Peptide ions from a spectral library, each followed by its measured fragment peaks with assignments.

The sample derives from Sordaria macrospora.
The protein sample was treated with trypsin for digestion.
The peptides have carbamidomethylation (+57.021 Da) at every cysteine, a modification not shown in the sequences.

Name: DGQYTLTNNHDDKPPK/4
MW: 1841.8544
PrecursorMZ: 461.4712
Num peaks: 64
127.048 11
129.066 5
129.102 19 y1-H2O
136.076 60 immonium Y
145.061 17 a2
147.113 10 y1
155.045 5 b2-H2O
169.061 4
172.072 22
173.056 24 b2
186.087 10 int(GQ)
187.144 28 int(TL-CO)
190.083 16
192.102 17
198.115 4
213.123 5
215.139 5 int(TL)
216.098 8 int(TN)
226.154 13 y2-H2O
237.123 16 int(YT-CO)
244.165 41 y2
247.107 19 int(YT-H2O)
255.108 4
265.118 10 int(YT)
266.076 4
283.104 15 b3-H2O
292.673 10 y5^2+
301.114 29 b3
323.207 14 y3-H2O
341.218 94 y3
401.146 8
409.708 5 y7-H2O^2+
439.202 5
464.176 11 b4
469.314 31 y4
475.741 9 y8^2+
496.216 5 int(HDDK)
524.245 8 y9-NH3^2+
530.190 9
547.213 12 b5-H2O
565.223 7 b5
574.771 5 y10-NH3^2+
582.225 7
584.338 6 y5
588.276 5
630.822 10 y11-H2O^2+
631.314 7 y11-NH3^2+
697.253 17
699.367 15 y6
724.300 4
808.322 6
810.333 7
825.352 18
836.421 19 y7
922.396 5
938.423 8
950.465 5 y8
1064.513 24 y9
1075.473 11
1147.546 40 y10-H2O
1165.559 100 y10
1278.640 47 y11
1361.682 18 y12-H2O
1379.703 23 y12
Confidence: 0.99